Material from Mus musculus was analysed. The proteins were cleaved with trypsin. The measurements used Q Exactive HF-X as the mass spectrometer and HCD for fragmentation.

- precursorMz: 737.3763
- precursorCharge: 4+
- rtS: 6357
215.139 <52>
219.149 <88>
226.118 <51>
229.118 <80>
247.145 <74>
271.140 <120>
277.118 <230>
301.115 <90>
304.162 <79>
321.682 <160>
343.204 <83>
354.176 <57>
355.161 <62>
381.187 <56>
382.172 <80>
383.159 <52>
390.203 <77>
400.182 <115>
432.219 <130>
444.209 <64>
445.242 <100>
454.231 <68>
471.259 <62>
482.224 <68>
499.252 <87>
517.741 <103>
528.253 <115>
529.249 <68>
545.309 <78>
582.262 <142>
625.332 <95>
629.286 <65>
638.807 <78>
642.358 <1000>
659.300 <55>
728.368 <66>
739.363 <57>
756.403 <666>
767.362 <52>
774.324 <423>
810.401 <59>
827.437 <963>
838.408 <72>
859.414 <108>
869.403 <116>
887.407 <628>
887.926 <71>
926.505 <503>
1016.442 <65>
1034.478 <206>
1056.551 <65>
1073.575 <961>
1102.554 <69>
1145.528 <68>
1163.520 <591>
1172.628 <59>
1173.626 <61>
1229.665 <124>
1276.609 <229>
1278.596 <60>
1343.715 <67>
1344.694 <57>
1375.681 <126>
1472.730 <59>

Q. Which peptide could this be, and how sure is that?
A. GHSVFMDIFELVVENGVFVANPLQER
Match probability: 99%

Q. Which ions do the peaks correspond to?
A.
642.358 y5
827.437 y7
1073.575 y9
756.403 y6
887.407 b8
1163.520 b10
926.505 y8
774.324 b7
277.118 int(FE)
1276.609 b11
1034.478 b9
321.682 y5++
582.262 b10++
432.219 y3
1375.681 b12
1229.665 y11
271.140 int(NGV)
869.403 b8-H2O
528.253 b5
400.182 int(VENG)
859.414 b15++
517.741 b9++
625.332 y5-NH3
301.115 int(ENG)
219.149 int(VF-CO)
229.118 int(DI)
304.162 y2
545.309 y4
638.807 b11++
390.203 int(IFE)
247.145 int(VF)
887.926 b16++
1343.715 y12
728.368 y13-NH3++
1056.551 y9-NH3
444.209 b8++
1173.626 y10 isotope
1472.730 y13
1172.628 y10
810.401 y7-NH3
739.363 y6-NH3
381.187 b4
659.300 b6

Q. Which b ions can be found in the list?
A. b4, b5, b6, b7, b8, b9, b10, b11, b12, b15 and b16.

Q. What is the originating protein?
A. HECT domain E3 ubiquitin protein ligase 4 (Hectd4, E9Q2E4), residues 437 to 462.